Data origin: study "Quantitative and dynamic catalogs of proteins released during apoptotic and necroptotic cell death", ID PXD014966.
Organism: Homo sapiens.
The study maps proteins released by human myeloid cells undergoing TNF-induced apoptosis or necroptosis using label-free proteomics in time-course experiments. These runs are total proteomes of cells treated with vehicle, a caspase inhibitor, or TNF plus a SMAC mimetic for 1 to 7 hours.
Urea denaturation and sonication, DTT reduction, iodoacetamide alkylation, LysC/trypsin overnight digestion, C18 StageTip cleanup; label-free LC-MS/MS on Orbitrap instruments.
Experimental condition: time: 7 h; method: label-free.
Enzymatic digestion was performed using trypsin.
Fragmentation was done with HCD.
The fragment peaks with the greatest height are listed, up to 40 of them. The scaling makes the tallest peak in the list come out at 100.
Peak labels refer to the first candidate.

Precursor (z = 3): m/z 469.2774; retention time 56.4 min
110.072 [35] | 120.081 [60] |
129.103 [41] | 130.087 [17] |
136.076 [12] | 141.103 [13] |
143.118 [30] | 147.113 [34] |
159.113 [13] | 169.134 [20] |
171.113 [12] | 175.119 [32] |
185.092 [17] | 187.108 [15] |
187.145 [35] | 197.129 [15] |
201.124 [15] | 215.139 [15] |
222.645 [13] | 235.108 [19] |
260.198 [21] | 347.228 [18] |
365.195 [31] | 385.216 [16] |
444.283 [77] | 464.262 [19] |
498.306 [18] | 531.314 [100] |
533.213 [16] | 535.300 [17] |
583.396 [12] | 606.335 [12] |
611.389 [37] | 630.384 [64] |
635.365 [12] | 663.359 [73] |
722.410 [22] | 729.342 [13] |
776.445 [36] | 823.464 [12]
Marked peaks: 110.072 immonium H, 129.103 y1-H2O, 130.087 y1-NH3, 143.118 internal VA-CO, 147.113 y1, 159.113 internal VS-CO, 171.113 internal VA, 185.092 internal SP, 187.108 internal VS, 201.124 internal SL, 222.645 y4++, 260.198 y2, 347.228 y3, 365.195 b3, 444.283 y4, 464.262 b4, 531.314 y5, 535.300 b5, 606.335 b6, 630.384 y6, 635.365 a7, 663.359 b7, 776.445 b8
Peptide matches:
1. LNHVAAGLVSPSLK, probability 99%
Modified residues: none
Monoisotopic mass: 1404.8089 Da
Share of listed intensity explained: 66%
Bond coverage: 11 of 13
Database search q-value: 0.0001
Source protein: Serine/arginine-rich splicing factor 11 (SRSF11, Q05519)
Taxon: Homo sapiens
Neutral mass: 1404.810 Da
Order not shown by the fragments: L1-H3